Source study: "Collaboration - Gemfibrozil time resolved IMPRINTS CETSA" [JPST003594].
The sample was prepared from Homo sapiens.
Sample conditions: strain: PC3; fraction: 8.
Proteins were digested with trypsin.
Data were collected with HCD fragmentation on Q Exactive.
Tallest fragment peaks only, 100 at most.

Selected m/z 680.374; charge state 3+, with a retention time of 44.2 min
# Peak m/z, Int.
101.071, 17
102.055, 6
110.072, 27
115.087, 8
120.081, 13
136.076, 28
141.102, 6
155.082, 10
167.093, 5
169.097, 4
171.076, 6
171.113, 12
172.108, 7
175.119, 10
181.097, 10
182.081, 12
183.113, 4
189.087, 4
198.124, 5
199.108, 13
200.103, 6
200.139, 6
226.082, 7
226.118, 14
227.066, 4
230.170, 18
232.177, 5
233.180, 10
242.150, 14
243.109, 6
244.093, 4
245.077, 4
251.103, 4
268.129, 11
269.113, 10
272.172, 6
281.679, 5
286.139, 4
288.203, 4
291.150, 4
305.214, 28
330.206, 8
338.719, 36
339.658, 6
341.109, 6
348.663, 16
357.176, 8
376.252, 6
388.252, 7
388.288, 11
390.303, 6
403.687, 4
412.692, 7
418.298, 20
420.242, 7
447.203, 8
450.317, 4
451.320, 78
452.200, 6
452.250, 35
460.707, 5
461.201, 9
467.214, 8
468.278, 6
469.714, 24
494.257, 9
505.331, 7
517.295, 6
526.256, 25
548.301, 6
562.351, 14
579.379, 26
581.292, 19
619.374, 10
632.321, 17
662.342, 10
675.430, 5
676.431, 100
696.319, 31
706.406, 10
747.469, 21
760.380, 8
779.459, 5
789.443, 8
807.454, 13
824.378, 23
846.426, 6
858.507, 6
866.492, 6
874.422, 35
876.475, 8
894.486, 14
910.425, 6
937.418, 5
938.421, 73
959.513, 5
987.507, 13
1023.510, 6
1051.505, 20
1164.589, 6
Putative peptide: [TMTpro]-M[Oxidation]EDQNIIQAPQK[TMTpro]
Assignment confidence: 99%
Competing matches: none close
Modified residues: a TMTpro tag on the N-terminus, oxidation on M1 and a TMTpro tag on K12; Calculated monoisotopic mass: 2038.1014 Da; Matched intensity: 50%; Cleavages seen: 11 of 11; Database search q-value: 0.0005
Ion assignments: y1 451.32; y2 579.38; y3 676.43; y3++ 338.72; y4 747.47; b1 452.25; b2 581.29; b3 696.32; b4 824.38; b5 938.42; b6 1051.51; b7 1164.59; y2-NH3 562.35; y2-NH3++ 281.68; y3-NH3++ 330.21; y5-NH3 858.51; b2-CH4SO 517.30; b3-CH4SO 632.32; b4-CH4SO 760.38; b5-CH4SO 874.42; b6-CH4SO 987.51; a5 910.43; a6 1023.51; Q immonium 101.07; E immonium 102.06; tag ion 305.21